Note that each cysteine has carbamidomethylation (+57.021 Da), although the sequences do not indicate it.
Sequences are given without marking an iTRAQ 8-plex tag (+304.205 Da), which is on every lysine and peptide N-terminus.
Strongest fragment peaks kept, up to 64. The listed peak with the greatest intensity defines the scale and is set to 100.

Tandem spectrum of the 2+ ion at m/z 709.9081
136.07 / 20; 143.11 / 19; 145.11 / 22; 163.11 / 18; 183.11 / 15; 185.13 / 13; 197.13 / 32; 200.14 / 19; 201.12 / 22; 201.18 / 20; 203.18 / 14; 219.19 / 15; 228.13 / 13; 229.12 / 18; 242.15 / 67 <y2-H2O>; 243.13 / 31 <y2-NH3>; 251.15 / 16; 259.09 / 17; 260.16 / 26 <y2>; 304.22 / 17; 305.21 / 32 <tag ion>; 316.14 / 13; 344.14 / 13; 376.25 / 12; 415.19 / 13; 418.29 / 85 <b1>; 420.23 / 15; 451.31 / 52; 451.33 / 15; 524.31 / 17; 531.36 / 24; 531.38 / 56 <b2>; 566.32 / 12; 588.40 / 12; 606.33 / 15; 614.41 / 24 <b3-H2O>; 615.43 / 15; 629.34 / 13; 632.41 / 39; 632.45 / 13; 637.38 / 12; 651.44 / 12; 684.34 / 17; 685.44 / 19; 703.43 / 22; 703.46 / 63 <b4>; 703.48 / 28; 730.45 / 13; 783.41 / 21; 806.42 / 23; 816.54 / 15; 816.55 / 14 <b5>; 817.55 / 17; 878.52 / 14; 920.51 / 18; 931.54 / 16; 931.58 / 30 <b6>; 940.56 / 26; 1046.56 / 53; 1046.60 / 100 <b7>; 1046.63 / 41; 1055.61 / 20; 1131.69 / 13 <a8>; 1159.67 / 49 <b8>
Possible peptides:
* LLTALDDLQI | almost certain, 99%
Chemical formula: C57[13C]7H111N14[15N]O20
Error: -22.4 ppm
Matched intensity: 37%
Bond coverage: 7 of 9
Observed mass: 1417.802 Da
Stretches of unproven order: T3-A4, Q9-I10

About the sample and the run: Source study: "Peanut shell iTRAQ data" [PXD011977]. Source organism: Arachis hypogaea. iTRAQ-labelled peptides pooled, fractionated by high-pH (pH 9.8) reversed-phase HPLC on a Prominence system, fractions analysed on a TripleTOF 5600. The sample: run type: fraction series; material: shell; extract: high-pH reversed-phase peptide fraction; itraq channels: mixed treatment conditions. enzyme=trypsin. Instrument = TripleTOF 5600.